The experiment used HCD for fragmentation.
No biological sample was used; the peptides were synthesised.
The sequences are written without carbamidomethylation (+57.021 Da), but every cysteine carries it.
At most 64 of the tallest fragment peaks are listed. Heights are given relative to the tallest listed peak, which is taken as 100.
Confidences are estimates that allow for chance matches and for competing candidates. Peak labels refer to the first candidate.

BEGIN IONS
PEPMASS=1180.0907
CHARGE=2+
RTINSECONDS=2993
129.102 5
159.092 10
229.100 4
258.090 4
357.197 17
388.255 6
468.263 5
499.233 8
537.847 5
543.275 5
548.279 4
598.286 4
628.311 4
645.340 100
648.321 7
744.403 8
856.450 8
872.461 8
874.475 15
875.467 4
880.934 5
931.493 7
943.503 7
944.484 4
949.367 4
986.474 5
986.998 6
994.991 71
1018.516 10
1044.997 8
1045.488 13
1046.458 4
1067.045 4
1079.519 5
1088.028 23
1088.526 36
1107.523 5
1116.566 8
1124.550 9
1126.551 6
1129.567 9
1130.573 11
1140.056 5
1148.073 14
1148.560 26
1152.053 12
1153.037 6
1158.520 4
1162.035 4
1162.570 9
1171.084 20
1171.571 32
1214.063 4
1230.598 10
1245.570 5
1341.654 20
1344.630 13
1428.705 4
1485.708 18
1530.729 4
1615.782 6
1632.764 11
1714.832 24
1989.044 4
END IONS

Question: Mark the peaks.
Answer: 388.255 (y3) | 548.279 (y4) | 645.340 (y5) | 744.403 (y6) | 872.461 (y7) | 943.503 (y8) | 1129.567 (y9) | 1341.654 (y11) | 1428.705 (y12) | 1485.708 (y13) | 1632.764 (y14) | 880.934 (y15++) | 994.991 (y17++) | 1088.028 (y18++) | 468.263 (b4) | 874.475 (b7) | 931.493 (b8) | 1018.516 (b9) | 1230.598 (b11) | 1615.782 (b14) | 1714.832 (b15) | 986.474 (b17++) | 129.102 (y1-H2O) | 628.311 (y5-NH3) | 1079.519 (y18-NH3++) | 856.450 (b7-H2O) | 1171.084 (precursor-H2O++) | 1171.571 (precursor-NH3++) | 229.100 (int. PM) | 258.090 (int. PC) | 357.197 (int. PMK) | 499.233 (int. PCLQ) | 543.275 (int. WPMK) | 159.092 (immonium W) | 1088.526 (y18++ M+1) | 1130.573 (y9 M+1)

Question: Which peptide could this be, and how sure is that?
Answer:
1) IAWPMKFGSPDWAQVPCLQK (99%)

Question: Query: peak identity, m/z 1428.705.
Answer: Peak m/z 1428.705 -> y12: the last 12 residues (SPDWAQVPCLQK), charge 1+.